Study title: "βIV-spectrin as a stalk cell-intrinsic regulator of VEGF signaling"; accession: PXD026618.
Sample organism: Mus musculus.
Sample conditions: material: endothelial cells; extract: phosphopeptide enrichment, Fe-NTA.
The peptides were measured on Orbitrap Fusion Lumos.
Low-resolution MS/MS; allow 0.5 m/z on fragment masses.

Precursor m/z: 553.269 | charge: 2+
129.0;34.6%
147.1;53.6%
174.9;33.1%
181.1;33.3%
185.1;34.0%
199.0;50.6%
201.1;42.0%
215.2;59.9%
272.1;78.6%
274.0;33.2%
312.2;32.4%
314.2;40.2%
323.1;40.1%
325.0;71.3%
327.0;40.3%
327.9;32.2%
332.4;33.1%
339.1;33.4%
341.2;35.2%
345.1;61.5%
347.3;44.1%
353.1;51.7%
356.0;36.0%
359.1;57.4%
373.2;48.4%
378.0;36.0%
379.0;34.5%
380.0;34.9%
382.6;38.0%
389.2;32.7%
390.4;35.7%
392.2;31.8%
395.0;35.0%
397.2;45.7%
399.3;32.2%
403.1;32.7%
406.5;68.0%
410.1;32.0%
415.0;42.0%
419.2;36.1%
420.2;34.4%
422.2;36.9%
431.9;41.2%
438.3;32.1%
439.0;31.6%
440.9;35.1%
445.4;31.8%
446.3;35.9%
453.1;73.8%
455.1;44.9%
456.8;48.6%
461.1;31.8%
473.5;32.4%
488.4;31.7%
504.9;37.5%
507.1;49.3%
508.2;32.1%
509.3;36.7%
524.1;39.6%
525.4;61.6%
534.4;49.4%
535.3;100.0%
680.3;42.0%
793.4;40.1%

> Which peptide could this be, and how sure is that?
VDLEPIS(ph)PR
Estimated probability: 99%
Runners-up: -

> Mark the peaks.
174.9 y(1), 215.2 b(2), 272.1 y(2), 680.3 y(6)-H3PO4, 793.4 y(7)-H3PO4